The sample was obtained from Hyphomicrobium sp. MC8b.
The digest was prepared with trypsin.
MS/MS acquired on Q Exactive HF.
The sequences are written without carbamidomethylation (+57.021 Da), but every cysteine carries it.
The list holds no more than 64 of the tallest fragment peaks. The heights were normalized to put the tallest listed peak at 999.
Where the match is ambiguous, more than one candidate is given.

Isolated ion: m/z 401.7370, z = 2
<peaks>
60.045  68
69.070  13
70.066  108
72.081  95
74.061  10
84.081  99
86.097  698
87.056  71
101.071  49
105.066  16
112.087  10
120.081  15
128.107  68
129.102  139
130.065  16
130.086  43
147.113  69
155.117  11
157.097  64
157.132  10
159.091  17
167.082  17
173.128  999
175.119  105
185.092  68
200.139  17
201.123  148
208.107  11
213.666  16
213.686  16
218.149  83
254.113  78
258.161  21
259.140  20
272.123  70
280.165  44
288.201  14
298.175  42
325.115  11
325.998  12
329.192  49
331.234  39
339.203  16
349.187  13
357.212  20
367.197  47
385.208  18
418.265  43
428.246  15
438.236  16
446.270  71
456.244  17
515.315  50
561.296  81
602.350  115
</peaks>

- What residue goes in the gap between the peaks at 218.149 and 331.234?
  Measured gap 113.085 versus residue mass 113.084: a match to leucine or isoleucine (L/I).

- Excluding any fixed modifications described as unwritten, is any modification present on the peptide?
  None.

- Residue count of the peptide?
  It has 8 residues.

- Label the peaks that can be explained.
  147.11 -> y1 | 218.15 -> y2 | 331.23 -> y3 | 418.27 -> y4 | 515.32 -> y5 | 258.16 -> y5²⁺ | 602.35 -> y6 | 201.12 -> b2 | 385.21 -> b4 | 129.10 -> y1-H2O | 130.09 -> y1-NH3 | 200.14 -> y2-H2O | 367.20 -> b4-H2O | 60.05 -> a1 | 173.13 -> a2 | 357.21 -> a4 | 157.10 -> internal SP-CO | 167.08 -> internal SP-H2O | 185.09 -> internal SP | 254.11 -> internal SPS-H2O | 272.12 -> internal SPS | 280.17 -> internal ISP-H2O | 298.18 -> internal ISP | 70.07 -> immonium P | 84.08 -> immonium K-NH3 | 86.10 -> immonium L/I

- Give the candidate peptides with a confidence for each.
  SISPSLAK
Estimated confidence: 0.99

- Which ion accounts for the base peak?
  The peak at m/z 173.128 is the ion a2, which here means the first 2 residues (SI), charge 1+, minus CO.